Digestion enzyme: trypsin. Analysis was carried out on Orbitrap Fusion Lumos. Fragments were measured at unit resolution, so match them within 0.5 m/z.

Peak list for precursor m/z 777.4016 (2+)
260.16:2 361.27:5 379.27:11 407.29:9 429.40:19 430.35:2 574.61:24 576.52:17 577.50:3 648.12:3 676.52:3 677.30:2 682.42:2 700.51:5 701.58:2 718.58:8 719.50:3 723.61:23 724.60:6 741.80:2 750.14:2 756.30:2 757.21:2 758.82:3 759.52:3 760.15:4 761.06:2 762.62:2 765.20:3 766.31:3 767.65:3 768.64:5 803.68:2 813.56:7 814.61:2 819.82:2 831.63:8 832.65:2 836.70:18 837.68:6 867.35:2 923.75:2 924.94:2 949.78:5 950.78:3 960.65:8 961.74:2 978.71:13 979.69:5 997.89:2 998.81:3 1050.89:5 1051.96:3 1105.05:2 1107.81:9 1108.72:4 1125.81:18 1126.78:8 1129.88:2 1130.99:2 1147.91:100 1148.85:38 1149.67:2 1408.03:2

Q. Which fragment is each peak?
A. 429.40 is y(4), 576.52 is y(5) +F, 723.61 is y(6) +F, 836.70 is y(7) +L, 949.78 is y(8) +L, 1050.89 is y(9) +T, 1147.91 is y(10) +P, 574.61 is y(10)^2, 648.12 is y(11)^2 +F, 676.52 is y(12)^2 +G, 260.16 is b(3) +SDG, 407.29 is b(4) +F, 718.58 is b(7) +PTL, 831.63 is b(8) +L, 978.71 is b(9) +F, 1125.81 is b(10) +F, 1129.88 is y(10)-18, 700.51 is b(7)-18, 813.56 is b(8)-18, 960.65 is b(9)-18, 1107.81 is b(10)-18, 379.27 is a(4), 803.68 is a(8), 768.64 is precursor-18^2, 430.35 is y(4) M+1, 701.58 is b(7)-18 M+1, 719.50 is b(7) M+1, 724.60 is y(6) M+1, 832.65 is b(8) M+1, 837.68 is y(7) M+1, 961.74 is b(9)-18 M+1, 979.69 is b(9) M+1, 1051.96 is y(9) M+1, 1108.72 is b(10)-18 M+1, 1126.78 is b(10) M+1, 1130.99 is y(10)-18 M+1, 1148.85 is y(10) M+1

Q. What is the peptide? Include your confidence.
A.
1) SDGFPTLLFFPANK 99%

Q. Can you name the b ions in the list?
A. b3, b4, b7, b8, b9 and b10.